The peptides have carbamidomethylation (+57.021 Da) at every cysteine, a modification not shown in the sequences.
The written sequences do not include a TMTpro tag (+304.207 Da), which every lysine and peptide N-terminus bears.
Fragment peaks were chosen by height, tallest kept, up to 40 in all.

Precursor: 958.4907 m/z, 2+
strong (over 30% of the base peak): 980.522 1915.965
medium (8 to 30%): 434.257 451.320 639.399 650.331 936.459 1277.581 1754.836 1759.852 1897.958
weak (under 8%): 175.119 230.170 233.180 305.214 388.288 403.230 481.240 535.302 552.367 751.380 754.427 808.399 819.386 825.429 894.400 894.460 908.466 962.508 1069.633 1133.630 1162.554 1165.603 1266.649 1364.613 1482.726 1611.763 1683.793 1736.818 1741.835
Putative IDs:
* ETDTGQPEDSTK, probability 0.99
Modifications: only the fixed ones; Bonds covered: 10 of 11; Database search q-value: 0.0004; Species: Python bivittatus; Neutral mass: 1914.967 Da; Residues the ladder does not order: P7-E8
Assignments: 305.214: whole tag, 434.257: b_1, 451.320: y_1, 535.302: b_2, 552.367: y_2, 639.399: y_3, 650.331: b_3, 751.380: b_4, 754.427: y_4, 808.399: b_5, 908.466: a_6, 936.459: b_6, 962.508: y_6-H2O, 980.522: y_6, 1162.554: b_8, 1165.603: y_8, 1266.649: y_9, 1277.581: b_9, 1364.613: b_10, 1482.726: y_11, 1915.965: precursor

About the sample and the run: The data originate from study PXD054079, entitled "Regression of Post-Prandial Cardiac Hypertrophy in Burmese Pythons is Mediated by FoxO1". Organism(s): Python bivittatus. The sample: material: heart ventricle tissue; mixed: pooled feeding timepoints (TMT multiplex). The sample was digested using trypsin. Instrument for these spectra: Q Exactive HF-X. Note that fragments of known charge are reported as if singly charged.